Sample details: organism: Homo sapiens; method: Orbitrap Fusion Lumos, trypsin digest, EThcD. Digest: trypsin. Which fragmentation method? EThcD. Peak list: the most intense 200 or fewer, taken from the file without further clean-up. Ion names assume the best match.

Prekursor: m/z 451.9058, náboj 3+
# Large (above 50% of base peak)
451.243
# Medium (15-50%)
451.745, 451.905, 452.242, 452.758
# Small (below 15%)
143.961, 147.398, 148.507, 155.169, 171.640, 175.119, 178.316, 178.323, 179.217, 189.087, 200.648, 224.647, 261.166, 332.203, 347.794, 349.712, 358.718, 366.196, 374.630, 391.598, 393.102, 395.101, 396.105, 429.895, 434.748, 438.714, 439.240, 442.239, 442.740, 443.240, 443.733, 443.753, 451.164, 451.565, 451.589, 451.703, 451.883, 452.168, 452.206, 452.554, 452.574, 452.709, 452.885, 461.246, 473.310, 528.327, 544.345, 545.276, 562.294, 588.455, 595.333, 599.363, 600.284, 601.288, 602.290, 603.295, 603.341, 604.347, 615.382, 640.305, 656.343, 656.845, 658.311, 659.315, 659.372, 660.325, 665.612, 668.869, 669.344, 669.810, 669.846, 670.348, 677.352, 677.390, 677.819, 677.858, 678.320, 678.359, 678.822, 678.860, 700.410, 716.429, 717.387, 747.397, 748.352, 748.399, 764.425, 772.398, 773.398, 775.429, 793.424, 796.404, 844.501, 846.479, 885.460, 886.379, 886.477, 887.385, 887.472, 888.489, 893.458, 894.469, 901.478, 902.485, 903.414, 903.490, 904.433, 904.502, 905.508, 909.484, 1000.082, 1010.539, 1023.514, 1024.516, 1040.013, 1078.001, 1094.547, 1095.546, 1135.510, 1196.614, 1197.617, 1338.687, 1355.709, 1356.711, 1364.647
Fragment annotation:
m/z 175.119: y1 +R
m/z 793.424: z6
m/z 894.469: z7 +T
m/z 1023.514: z8 +E
m/z 1094.547: z9 +A
m/z 261.166: c2 +RS
m/z 332.203: c3 +A
m/z 461.246: c4 +E
m/z 562.294: c5 +T
m/z 796.404: c7 +HP
m/z 909.484: c8 +L
m/z 1010.539: c9 +T
m/z 1196.614: c10 +W
m/z 893.458: y7-NH3
m/z 1024.516: z8+H
m/z 451.905: prec 3+
m/z 677.352: prec 2+
m/z 452.242: prec 3+ iso1
m/z 452.574: prec 3+ iso2
m/z 1095.546: z9 iso1
m/z 1197.617: c10 iso1
Sequence: RSAETHPLTWR [fairly confident]
Mods: none
Theoretical neutral mass: 1352.6949 Da
Precursor mass error: +0.5 ppm
Share of listed intensity explained: 17%
Cleavages seen: 8 of 10
Measured neutral mass: 1352.696 Da
Order taken from the database: R1-S2, H6-P7